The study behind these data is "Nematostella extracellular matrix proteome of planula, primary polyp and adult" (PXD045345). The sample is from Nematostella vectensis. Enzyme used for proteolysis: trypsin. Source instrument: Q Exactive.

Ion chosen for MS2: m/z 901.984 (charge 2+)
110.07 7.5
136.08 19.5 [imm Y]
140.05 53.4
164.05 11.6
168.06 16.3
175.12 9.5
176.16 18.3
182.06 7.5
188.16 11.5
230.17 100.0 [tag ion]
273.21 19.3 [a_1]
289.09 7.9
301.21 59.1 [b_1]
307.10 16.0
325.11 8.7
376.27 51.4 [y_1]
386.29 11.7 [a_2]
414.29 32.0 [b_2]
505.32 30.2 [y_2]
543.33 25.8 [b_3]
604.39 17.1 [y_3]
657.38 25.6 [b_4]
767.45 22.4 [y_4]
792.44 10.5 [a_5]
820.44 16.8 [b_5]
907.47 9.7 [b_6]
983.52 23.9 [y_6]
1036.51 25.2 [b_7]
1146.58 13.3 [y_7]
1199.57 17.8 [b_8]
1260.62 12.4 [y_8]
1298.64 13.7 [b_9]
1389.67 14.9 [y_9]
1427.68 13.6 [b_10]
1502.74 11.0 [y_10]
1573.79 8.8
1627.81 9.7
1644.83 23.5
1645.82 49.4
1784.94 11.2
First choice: (tmt)-AIENYSEYVEK(tmt)
Estimated probability: 0.99
Mods: a TMT 6/10/11-plex tag on the N-terminus and a TMT 6/10/11-plex tag on K11
Backbone bonds with an ion: 10 of 10
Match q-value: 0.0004
From protein: Sperm-associated antigen 17 (NEMVEDRAFT_v1g220777, A7T172)
Residues: 1239-1249
Species: Nematostella vectensis
Order not fixed by the main ion series: none